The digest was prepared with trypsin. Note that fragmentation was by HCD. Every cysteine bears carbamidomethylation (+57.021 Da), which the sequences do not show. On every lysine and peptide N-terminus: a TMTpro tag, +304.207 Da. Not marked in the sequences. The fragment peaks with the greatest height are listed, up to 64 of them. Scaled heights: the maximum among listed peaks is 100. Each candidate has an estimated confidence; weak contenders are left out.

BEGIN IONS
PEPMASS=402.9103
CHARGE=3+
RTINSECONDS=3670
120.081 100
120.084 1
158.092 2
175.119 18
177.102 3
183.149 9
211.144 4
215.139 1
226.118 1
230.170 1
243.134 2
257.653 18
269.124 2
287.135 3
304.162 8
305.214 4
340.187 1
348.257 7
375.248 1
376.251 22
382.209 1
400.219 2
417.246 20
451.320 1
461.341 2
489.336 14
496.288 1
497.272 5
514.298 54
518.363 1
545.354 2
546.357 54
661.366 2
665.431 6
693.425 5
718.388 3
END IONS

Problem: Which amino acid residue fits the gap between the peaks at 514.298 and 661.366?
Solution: It works out to 147.068, which fits phenylalanine (F) (residue mass 147.068).

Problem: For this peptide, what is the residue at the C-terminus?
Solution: R (arginine).

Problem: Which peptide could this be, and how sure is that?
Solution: ALGFPLER, secure, 99%

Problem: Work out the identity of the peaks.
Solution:
120.081 immonium F
158.092 y1-NH3
175.119 y1
183.149 int. PL-CO
211.144 int. PL
215.139 int. LE-CO
243.134 int. LE
257.653 y4++
287.135 y2-NH3
304.162 y2
305.214 whole tag
340.187 int. PLE
348.257 a1
376.251 b1
400.219 y3-NH3
417.246 y3
461.341 a2
489.336 b2
496.288 y4-H2O
497.272 y4-NH3
514.298 y4
518.363 a3
546.357 b3
661.366 y5
665.431 a4
693.425 b4
718.388 y6

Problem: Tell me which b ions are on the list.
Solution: b1, b2, b3 and b4.

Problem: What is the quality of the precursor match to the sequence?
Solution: Calculation gives m/z 402.9104, hence an error of -0.2 ppm.

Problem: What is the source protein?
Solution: Citrate synthase, mitochondrial (Cs, Q9CZU6), residues 441 to 448; number of other genes with the same peptide: 1.

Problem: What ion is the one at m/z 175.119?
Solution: The ion observed at m/z 175.119 is y1. It represents the last residue (R), charge 1+.